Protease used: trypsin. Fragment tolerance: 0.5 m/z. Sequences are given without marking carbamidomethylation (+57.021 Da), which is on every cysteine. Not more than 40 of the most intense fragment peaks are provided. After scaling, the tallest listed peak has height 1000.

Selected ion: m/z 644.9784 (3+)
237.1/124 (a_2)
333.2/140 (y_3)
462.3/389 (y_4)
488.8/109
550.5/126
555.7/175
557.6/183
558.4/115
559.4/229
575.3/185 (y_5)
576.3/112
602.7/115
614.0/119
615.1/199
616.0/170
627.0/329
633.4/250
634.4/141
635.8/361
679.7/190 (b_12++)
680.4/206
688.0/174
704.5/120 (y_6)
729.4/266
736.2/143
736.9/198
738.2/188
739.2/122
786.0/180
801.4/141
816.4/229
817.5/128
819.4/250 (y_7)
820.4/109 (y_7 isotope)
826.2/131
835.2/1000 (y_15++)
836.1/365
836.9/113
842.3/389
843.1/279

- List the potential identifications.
    TYGADKFAFLDELEASR 0.99

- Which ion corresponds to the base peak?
  The m/z 835.2 peak is y_15++, meaning the last 15 residues (GADKFAFLDELEASR), charge 2+.

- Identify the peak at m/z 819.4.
  The annotation at m/z 819.4 is y_7, which stands for the last 7 residues (DELEASR), charge 1+.

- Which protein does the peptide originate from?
  Uncharacterized protein (CHLRE_13g568150v5, A0A2K3CZF7), residues 376 to 392.

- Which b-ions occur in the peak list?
  b12.